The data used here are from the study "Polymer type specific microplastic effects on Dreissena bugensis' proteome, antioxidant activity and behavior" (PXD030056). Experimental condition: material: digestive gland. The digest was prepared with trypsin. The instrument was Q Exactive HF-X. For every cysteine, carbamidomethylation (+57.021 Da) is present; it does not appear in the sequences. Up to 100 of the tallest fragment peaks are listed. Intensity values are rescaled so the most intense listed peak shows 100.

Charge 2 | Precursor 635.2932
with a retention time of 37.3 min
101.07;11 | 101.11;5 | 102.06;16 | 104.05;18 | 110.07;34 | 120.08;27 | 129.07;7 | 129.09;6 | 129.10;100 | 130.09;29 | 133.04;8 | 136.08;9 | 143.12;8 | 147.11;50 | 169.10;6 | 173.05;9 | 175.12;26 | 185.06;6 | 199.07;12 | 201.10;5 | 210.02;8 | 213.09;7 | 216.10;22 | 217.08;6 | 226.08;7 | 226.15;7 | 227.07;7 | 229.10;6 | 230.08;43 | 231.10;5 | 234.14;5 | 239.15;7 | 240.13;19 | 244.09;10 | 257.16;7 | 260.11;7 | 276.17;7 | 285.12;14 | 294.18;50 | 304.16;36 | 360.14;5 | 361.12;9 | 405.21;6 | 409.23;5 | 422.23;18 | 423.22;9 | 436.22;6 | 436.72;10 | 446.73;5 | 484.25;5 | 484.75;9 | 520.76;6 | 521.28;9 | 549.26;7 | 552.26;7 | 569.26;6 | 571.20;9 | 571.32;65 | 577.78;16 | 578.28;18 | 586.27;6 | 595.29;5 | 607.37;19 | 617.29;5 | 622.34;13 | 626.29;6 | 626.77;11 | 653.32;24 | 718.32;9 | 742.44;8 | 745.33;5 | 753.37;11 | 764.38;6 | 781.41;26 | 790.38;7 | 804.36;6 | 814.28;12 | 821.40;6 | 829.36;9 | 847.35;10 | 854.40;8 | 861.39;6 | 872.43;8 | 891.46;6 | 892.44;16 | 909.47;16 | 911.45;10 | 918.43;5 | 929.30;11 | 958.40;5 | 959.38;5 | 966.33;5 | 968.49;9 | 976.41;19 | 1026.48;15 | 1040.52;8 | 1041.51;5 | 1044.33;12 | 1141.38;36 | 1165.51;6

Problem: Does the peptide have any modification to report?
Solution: Negative.

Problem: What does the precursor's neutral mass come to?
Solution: Result 1268.572 Da; calc: (m/z − 1.00728) × 2.

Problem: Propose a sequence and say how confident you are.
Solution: DGGMQKTEEFK
How sure: 99%
Next best: nothing close

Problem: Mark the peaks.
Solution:
mz,ion
129.10,y1-H2O+
294.18,y2+
147.11,y1+
230.08,b3+
130.09,y1-NH3+
120.08,F immonium
781.41,y6+
653.32,y5+
976.41,b9+
104.05,M immonium
578.28,y10++ M+1
102.06,E immonium
892.44,y7-NH3+
909.47,y7+
577.78,y10++
626.77,precursor-NH3++
101.07,Q immonium
847.35,b8+
423.22,y3+
173.05,b2+
718.32,b7+
361.12,b4+
552.26,y4+
276.17,y2-H2O+
549.26,y9++
405.21,y3-H2O+
569.26,y10-NH3++
520.76,y8++
626.29,precursor-H2O++
891.46,y7-H2O+
764.38,y6-NH3+
959.38,b9-NH3+
360.14,internal TEE
958.40,b9-H2O+
446.73,y7-NH3++
101.11,K immonium

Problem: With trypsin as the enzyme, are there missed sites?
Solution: Yes, 1: after K6.

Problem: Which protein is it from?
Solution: maleylacetoacetate isomerase (DPMN_095973, A0A9D4L8X0, Dreissena polymorpha), residues 40 to 50.

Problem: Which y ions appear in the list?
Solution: y1, y2, y3, y4, y5, y6, y7, y8, y9 and y10.